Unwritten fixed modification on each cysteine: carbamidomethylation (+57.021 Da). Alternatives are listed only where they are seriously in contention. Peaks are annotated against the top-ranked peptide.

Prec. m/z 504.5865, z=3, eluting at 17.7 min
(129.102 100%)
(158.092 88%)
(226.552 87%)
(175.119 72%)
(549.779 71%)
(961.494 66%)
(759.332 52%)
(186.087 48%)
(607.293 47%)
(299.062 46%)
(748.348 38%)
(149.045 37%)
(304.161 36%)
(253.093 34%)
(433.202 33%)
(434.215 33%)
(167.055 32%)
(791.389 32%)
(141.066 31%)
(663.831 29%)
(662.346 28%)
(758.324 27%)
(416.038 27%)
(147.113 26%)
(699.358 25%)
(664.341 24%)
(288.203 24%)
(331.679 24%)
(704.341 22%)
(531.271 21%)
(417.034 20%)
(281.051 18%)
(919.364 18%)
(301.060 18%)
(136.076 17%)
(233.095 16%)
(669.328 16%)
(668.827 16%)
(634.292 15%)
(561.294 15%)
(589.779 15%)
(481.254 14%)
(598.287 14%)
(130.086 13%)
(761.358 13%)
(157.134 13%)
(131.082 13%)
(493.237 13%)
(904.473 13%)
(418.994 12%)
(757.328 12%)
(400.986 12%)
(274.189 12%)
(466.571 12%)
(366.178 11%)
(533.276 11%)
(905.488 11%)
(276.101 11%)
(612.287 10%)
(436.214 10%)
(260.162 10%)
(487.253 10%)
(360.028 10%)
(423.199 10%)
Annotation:
- y1, 175.119
- y2, 304.161
- y3, 433.202
- y4, 561.294
- y5, 662.346
- y5^2+, 331.679
- y6, 791.389
- y7, 904.473
- y8, 961.494
- y8^2+, 481.254
- y9^2+, 549.779
- y10^2+, 607.293
- y11^2+, 663.831
- y12^2+, 699.358
- y12^3+, 466.571
- b2, 186.087
- y10-H2O^2+, 598.287
- b7-NH3, 704.341
- b10-H2O^2+, 531.271
- a2, 158.092
- int(DH), 253.093
- int(IDH), 366.178
- int(IDHG), 423.199
Shortlist:
1. NAIDHGIETKEER, high
Chemical formula: C62H102N20O24
Precursor mass error: +0.1 ppm
Matched intensity: 45%
Backbone bonds with an ion: 12 of 12
Protein: Chemotaxis protein CheA (CBS1_00375, A0ABX5QPM3)
Location: 415-427
Measured neutral mass: 1510.738 Da

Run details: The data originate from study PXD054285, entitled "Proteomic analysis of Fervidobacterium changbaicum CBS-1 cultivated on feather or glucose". Taxon: Fervidobacterium changbaicum. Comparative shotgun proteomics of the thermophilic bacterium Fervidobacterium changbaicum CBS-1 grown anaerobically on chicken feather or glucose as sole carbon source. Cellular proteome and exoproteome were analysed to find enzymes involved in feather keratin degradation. The sample: strain: CBS-1; genome: CP026721. Proteins were subjected to digestion with trypsin. The peptides were measured on Orbitrap Exploris 480.